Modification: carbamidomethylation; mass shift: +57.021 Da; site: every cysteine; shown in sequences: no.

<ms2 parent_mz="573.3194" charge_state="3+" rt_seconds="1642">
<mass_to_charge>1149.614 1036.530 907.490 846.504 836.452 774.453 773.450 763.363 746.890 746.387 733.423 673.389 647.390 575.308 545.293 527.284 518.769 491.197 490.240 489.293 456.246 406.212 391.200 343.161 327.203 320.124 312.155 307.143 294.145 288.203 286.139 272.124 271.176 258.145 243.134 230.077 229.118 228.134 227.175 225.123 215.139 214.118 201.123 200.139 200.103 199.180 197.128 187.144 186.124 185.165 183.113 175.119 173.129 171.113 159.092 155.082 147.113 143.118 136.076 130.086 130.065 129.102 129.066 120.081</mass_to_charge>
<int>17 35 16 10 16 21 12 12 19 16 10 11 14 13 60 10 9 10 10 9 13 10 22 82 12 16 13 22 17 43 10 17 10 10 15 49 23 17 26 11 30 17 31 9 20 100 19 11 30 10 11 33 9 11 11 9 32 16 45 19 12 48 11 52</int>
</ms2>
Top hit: LLNDLIEAYKPTAEK, probability 0.99
Modifications: none
Formula: C78H128N18O25
Mass error: +3.8 ppm
Matched intensity: 45%
Measured neutral mass: 1716.936 Da
Ions assigned: 129.10 [y1-H2O] | 130.09 [y1-NH3] | 136.08 [immonium Y] | 147.11 [y1] | 199.18 [a2] | 227.18 [b2] | 258.15 [y2-H2O] | 327.20 [int(KPT)] | 343.16 [int(LND)] | 456.25 [b4] | 518.77 [y9 2+] | 527.28 [y5-H2O] | 545.29 [y5] | 575.31 [y10 2+] | 673.39 [y6] | 746.39 [y13 2+] | 746.89 [y13 2+ isotope] | 836.45 [y7] | 907.49 [y8] | 1036.53 [y9] | 1149.61 [y10]

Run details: Proteolysis: trypsin. Precursors were fragmented using HCD; instrument: Q Exactive.